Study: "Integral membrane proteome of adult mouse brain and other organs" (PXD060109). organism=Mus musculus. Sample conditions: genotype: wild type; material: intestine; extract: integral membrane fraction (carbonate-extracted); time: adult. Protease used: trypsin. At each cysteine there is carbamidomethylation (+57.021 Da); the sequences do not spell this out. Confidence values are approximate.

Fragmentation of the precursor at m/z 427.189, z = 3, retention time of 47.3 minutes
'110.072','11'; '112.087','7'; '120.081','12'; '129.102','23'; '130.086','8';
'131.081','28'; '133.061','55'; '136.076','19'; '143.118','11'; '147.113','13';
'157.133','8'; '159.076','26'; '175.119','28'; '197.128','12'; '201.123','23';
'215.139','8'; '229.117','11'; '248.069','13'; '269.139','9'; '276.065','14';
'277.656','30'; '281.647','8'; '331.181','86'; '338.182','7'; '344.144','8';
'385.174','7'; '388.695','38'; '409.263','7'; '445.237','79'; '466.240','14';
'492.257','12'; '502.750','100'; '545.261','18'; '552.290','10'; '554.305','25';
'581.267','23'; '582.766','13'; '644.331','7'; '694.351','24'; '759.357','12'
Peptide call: DCDLDVACRR
ID confidence: near certain, 99%
Elemental formula: C48H82N18O19S2; Backbone bonds with an ion: 7 of 9; Measured neutral mass: 1278.545 Da; Residues the ladder does not order: A7-R9
Peak identities:
imm R-NH3 112.087
y1 175.119
int. DL-CO 201.123
int. DL 229.117
a2 248.069
b2 276.065
y4^2+ 281.647
y5^2+ 331.181
int. DLD 344.144
y6^2+ 388.695
y7^2+ 445.237
y8^2+ 502.750
y4-NH3 545.261
y9^2+ 582.766
y5-NH3 644.331
y6-NH3 759.357